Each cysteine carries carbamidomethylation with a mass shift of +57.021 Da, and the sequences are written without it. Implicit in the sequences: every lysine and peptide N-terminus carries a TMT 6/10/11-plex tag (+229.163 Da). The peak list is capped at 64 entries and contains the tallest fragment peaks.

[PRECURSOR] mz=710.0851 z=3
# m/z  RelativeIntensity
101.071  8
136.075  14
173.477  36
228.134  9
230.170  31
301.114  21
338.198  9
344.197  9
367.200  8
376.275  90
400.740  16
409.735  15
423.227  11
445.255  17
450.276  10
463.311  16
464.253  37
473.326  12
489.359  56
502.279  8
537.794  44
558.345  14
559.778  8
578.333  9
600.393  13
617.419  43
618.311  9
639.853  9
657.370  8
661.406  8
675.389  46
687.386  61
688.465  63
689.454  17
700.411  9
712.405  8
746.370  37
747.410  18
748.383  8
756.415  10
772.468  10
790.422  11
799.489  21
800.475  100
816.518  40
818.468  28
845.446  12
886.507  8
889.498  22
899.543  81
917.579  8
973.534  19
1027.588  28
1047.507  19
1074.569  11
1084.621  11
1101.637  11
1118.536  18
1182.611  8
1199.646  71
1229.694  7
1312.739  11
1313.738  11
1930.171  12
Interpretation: SQLELVQGDIQAQIK - 99%
PTMs: only the fixed ones; Mass error: +1.4 ppm; Explained intensity: 57%; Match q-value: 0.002; Observed mass: 2127.233 Da; Stretches of unproven order: S1-Q2
Fragment annotation: 800.48 = b5+ | 376.28 = y1+ | 899.54 = b6+ | 1199.65 = b9+ | 688.47 = y4+ | 687.39 = b4+ | 489.36 = y2+ | 617.42 = y3+ | 816.52 = y5+ | 230.17 = cleaved tag | 1027.59 = b7+ | 799.49 = y5-NH3+ | 301.11 = int QGD | 445.26 = b2+ | 558.35 = b3+ | 600.39 = y3-NH3+ | 1313.74 = b10+ isotope | 1084.62 = b8+ | 1312.74 = b10+ | 1101.64 = y8+ | 228.13 = int VQ | 101.07 = imm Q | 1182.61 = b9-NH3+ | 1229.69 = y9+

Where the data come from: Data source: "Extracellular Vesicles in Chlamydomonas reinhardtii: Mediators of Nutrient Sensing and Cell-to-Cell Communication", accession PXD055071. The sample derives from Chlamydomonas reinhardtii. Conditions of this sample: material: extracellular vesicles from culture medium. Peptides were produced with trypsin as the protease. Run on Orbitrap Fusion, fragmented with HCD.